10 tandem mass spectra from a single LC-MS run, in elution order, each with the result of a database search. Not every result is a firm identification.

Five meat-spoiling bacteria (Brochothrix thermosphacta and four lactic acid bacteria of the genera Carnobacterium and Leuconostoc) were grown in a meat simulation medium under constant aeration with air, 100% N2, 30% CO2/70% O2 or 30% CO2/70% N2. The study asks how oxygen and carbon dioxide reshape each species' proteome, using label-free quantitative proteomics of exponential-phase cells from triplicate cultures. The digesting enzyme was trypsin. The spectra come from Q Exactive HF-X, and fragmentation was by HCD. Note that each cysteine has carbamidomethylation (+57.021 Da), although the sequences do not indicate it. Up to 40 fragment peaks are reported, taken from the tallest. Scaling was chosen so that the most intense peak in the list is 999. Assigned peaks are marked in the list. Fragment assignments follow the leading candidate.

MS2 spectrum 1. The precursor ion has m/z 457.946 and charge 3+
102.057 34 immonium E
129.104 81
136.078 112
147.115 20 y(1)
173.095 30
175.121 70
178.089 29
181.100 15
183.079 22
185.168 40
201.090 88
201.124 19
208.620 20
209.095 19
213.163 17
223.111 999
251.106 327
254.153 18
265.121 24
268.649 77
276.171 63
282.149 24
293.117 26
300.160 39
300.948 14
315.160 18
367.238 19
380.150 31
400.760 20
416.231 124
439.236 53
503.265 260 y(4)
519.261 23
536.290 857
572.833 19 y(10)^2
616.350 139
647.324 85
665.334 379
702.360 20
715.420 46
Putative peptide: KVVAETLKPMQK
Confidence in the match: 85%
Molecular formula: C61H110N16O17S
Calculated monoisotopic mass: 1370.7956 Da
Bonds covered: 3 of 11
Measured neutral mass: 1370.816 Da
Residues whose order the peaks leave open: K1-V2, V3-K8, P9-Q11

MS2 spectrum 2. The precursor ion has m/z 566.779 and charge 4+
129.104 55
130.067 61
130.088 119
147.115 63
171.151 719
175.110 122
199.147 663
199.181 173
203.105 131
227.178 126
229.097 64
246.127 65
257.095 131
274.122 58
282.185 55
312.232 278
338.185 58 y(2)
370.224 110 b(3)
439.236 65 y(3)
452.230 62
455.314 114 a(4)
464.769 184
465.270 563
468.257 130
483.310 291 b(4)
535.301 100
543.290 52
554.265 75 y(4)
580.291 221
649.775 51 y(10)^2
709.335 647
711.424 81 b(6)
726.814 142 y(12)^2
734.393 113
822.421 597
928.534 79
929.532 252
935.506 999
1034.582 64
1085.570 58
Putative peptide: RVNILDTPGHEDFSEDTYR
Confidence in the match: 90%
Molecular formula: C97H146N28O35
Calculated monoisotopic mass: 2263.0505 Da
Bonds covered: 8 of 18
Measured neutral mass: 2263.087 Da
Residues whose order the peaks leave open: R1-N3, L5-D6, P8-G9, H10-E15, Y18-R19
Likely interfering peptide: VVLLEQNYR/2 at m/z 567.33, with b(2) at 199.147 | b(3) at 312.232 | y(3) at 452.230 | y(4) at 580.291 | y(5) at 709.335 | y(6) at 822.421 | y(7) at 935.506 | y(8) at 1034.582

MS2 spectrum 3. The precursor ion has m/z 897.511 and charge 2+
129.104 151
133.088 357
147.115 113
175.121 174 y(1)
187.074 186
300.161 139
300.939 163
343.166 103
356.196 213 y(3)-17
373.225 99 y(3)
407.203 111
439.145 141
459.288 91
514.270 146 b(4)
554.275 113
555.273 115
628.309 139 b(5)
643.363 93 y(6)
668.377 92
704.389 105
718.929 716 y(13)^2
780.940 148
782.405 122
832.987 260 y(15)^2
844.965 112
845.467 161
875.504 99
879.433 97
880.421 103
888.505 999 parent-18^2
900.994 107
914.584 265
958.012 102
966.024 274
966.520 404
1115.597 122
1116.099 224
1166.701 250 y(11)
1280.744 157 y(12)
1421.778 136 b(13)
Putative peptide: ELDRNPSLLIAAQPTR
Confidence in the match: 90%
Molecular formula: C77H132N24O25
Calculated monoisotopic mass: 1792.9795 Da
Bonds covered: 7 of 15
Measured neutral mass: 1793.007 Da
Residues whose order the peaks leave open: L2-D3, P6-I10, A11-Q13, P14-T15

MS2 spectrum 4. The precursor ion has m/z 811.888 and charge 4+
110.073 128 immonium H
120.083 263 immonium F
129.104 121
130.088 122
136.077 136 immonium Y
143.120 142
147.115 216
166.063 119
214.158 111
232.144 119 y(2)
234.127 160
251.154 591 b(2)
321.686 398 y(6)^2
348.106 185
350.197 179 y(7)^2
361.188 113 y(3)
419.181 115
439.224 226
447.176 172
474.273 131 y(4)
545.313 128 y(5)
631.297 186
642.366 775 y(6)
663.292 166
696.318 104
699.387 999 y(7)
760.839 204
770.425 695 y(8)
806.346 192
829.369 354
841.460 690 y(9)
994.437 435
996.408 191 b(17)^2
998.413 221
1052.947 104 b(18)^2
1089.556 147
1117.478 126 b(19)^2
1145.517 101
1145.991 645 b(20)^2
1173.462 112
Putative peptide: LHPDESYGGFCPYHGNCLEGIAAGPAIEGR
Confidence in the match: 90%
Molecular formula: C141H206N40O45S2
Calculated monoisotopic mass: 3243.4502 Da
Bonds covered: 13 of 29
Measured neutral mass: 3243.523 Da
Residues whose order the peaks leave open: L1-H2, P3-C17, G29-R30

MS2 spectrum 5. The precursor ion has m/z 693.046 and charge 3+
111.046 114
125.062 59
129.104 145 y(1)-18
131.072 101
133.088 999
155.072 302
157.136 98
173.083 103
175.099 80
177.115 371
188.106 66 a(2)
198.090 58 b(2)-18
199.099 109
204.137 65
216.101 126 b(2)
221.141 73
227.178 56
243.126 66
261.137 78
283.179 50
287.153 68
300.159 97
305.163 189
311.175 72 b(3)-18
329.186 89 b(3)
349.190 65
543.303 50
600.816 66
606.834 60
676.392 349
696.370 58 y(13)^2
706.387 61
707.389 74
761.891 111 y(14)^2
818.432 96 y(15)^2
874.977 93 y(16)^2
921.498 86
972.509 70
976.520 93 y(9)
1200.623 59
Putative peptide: NTILIMTSNLGATSLRDEK
Confidence in the match: 90%
Molecular formula: C87H153N25O31S
Calculated monoisotopic mass: 2076.0885 Da
Bonds covered: 6 of 18
Measured neutral mass: 2076.116 Da
Residues whose order the peaks leave open: N1-T2, T7-L10, G11-K19

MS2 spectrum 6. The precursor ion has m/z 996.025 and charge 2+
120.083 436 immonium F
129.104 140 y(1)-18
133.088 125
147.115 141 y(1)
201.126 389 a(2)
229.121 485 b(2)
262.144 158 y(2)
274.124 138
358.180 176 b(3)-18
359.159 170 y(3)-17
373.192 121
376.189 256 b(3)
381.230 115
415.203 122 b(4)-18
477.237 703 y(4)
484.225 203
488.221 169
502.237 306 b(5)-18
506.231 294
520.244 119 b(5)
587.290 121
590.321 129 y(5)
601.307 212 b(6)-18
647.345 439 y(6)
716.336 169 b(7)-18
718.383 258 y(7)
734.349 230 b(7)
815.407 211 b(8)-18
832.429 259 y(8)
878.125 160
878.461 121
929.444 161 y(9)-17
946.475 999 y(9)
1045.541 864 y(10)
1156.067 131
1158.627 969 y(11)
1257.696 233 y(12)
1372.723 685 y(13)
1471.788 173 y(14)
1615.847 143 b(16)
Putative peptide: EVFGSVDVLVNNAGITNDK
Confidence in the match: 99%
Molecular formula: C86H139N23O31
Calculated monoisotopic mass: 1990.0007 Da
Bonds covered: 16 of 18
Measured neutral mass: 1990.035 Da
Residues whose order the peaks leave open: E1-V2, G4-S5

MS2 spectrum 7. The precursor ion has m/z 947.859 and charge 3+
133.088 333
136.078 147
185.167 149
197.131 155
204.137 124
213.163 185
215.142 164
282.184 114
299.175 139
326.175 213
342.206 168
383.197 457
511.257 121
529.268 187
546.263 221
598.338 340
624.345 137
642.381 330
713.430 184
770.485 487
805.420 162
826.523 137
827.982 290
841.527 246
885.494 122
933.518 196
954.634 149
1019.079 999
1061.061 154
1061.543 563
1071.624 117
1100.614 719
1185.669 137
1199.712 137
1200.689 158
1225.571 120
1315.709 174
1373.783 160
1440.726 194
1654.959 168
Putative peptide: unknown
Measured neutral mass: 2840.555 Da

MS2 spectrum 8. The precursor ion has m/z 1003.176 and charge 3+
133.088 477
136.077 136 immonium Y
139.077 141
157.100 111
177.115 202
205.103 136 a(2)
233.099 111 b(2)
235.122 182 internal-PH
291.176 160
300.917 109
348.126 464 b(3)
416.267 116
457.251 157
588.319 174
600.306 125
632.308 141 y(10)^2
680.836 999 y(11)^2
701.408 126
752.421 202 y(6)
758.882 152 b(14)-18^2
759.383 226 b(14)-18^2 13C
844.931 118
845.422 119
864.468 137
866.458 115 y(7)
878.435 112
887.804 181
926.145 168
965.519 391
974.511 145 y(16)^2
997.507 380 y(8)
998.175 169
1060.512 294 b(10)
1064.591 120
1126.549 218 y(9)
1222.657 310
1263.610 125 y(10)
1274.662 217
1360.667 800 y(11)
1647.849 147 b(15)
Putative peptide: TMDIGGDKELPYLTLPHEMNPFLGYR
Confidence in the match: 90%
Molecular formula: C136H207N33O40S2
Calculated monoisotopic mass: 3006.4620 Da
Bonds covered: 9 of 25
Measured neutral mass: 3006.506 Da
Residues whose order the peaks leave open: T1-M2, I4-L10, P11-L15, P21-R26

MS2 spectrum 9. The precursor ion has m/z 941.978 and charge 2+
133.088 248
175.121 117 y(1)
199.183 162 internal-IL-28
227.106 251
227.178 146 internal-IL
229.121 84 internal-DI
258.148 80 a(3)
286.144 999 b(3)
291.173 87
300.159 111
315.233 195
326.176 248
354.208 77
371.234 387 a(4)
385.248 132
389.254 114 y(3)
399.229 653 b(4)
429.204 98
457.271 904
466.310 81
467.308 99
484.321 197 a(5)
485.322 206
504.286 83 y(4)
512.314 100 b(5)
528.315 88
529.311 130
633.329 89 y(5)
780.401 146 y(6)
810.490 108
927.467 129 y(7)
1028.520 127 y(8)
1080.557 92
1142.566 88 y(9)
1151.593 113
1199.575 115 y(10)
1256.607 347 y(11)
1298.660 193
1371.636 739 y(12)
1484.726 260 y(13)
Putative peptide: GDILIDGGNTFFEDTIR
Confidence in the match: 99%
Molecular formula: C83H127N21O29
Calculated monoisotopic mass: 1881.9109 Da
Bonds covered: 13 of 16
Measured neutral mass: 1881.941 Da
Residues whose order the peaks leave open: G1-I3, T15-I16

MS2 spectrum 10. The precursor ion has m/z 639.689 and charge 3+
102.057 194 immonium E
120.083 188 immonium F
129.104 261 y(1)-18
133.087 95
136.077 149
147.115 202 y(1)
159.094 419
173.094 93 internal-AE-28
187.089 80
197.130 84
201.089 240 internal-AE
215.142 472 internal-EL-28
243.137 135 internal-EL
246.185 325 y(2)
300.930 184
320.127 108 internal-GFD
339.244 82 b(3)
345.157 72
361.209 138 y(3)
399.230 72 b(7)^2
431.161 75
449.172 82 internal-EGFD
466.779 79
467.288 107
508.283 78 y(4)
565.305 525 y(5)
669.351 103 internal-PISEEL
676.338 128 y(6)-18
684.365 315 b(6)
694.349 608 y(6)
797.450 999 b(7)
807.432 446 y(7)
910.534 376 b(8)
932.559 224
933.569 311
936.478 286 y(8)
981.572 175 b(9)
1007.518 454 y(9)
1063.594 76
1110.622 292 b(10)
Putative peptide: KPISEELIAEIEGFDVK
Confidence in the match: 99%
Molecular formula: C87H141N19O29
Calculated monoisotopic mass: 1916.0143 Da
Bonds covered: 12 of 16
Measured neutral mass: 1916.045 Da
Residues whose order the peaks leave open: K1-I3, S4-E6